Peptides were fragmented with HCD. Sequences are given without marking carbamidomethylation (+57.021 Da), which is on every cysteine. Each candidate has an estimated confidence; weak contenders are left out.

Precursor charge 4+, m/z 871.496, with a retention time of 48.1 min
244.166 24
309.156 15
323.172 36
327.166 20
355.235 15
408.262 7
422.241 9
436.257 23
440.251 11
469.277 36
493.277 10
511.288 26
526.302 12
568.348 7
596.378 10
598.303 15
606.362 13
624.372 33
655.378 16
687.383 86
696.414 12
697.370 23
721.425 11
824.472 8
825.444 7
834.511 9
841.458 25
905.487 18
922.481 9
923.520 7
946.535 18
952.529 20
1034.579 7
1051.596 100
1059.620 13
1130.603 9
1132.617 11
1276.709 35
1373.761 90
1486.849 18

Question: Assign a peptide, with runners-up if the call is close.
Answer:
  LLQPLMQQVPQPIPQTLALPPQPLWSVPQPK [0.99]

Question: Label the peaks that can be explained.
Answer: {"b9": 1051.596, "b12": 1373.761, "y12 2+": 687.383, "int. PQP": 323.172, "y4": 469.277, "b11": 1276.709, "int. PQTLAL": 624.372, "int. PQTLA": 511.288, "y7": 841.458, "y2": 244.166, "int. PLMQQV": 697.370, "int. PQPI": 436.257, "b8": 952.529, "int. PQT": 327.166, "b13": 1486.849, "y6": 655.378, "b3": 355.235, "int. PQT-H2O": 309.156, "int. PLMQQ": 598.303, "y9 2+": 526.302, "b6": 696.414, "int. IPQT": 440.251, "int. VPQP": 422.241, "b7": 824.472, "y5": 568.348, "b9-NH3": 1034.579}

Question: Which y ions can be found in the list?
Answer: y2, y4, y5, y6, y7, y9 and y12.

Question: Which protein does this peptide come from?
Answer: Beta-casein (CSN2, P05814), residues 145 to 175.